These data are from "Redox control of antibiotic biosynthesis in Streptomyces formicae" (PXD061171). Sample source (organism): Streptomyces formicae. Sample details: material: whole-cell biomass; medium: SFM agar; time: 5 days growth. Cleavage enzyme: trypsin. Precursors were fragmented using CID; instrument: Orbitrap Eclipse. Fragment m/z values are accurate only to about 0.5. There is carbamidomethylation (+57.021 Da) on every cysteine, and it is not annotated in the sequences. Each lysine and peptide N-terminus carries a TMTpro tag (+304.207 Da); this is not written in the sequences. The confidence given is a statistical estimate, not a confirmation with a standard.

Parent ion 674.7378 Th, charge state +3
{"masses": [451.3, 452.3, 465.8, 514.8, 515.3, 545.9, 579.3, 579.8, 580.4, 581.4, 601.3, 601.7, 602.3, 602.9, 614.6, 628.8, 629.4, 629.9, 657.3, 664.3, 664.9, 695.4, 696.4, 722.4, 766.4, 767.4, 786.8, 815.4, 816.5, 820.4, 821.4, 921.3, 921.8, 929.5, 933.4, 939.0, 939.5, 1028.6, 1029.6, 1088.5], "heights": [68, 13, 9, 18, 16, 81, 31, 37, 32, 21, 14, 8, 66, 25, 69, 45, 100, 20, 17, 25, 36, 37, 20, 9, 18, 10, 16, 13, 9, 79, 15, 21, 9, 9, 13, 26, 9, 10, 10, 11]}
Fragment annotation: b9(2+) (629.4); y1 (451.3); y3 (695.4); b8(2+) (579.8); b10(2+) (664.9); y2 (580.4); y3+i (696.4); b7(2+) (514.8); y4 (766.4); b12(2+) (786.8); y1+i (452.3); y4+i (767.4); b7 (1028.6); b6 (929.5); b6(2+) (465.8); b11(2+) (722.4)
Suggested sequence: LIGDLLVEVADEK 0.90
Error: +0.5 ppm
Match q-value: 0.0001
Protein: Phenazine biosynthesis protein PhzF (KY5_1101, A0A291Q324)
Taxon: Streptomyces formicae
Measured neutral mass: 2021.192 Da
Order not shown by the fragments: L1-L6